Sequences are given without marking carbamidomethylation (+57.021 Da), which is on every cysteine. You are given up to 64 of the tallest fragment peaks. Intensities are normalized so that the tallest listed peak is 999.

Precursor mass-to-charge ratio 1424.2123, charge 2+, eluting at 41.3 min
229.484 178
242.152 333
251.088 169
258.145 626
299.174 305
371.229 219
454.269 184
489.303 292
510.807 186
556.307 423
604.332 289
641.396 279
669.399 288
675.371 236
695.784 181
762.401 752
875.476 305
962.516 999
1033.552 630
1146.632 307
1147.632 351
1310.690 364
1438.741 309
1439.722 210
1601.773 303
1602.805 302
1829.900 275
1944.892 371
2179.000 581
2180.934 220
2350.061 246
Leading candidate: SGIIQGISFDNNYEYLASLSADQTLK, 0.99
Modified residues: none; Formula: C126H195N31O44; Monoisotopic mass: 2846.3974 Da; Bond coverage: 15 of 25; Neutral mass: 2846.410 Da
Assigned peaks: 962.516 (y9), 762.401 (y7), 1033.552 (y10), 258.145 (b3), 2179.000 (y19), 556.307 (b6), 1944.892 (y17), 1147.632 (y11 M+1), 242.152 (int(IQ)), 1438.741 (y13), 1146.632 (y11), 875.476 (y8), 299.174 (int(IQG)), 489.303 (y4), 604.332 (y5), 669.399 (b7), 641.396 (a7), 1829.900 (y16), 675.371 (y6), 371.229 (b4)

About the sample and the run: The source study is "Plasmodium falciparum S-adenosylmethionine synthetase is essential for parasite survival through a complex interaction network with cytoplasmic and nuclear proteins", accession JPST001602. Sample conditions: organism: Plasmodium falciparum; strain: NF54; extract: streptavidin pull-down of biotinylated proteins; method: nanoLC-MS/MS Orbitrap Exploris 480 DDA positive mode. Digestion: trypsin. Fragmentation by HCD.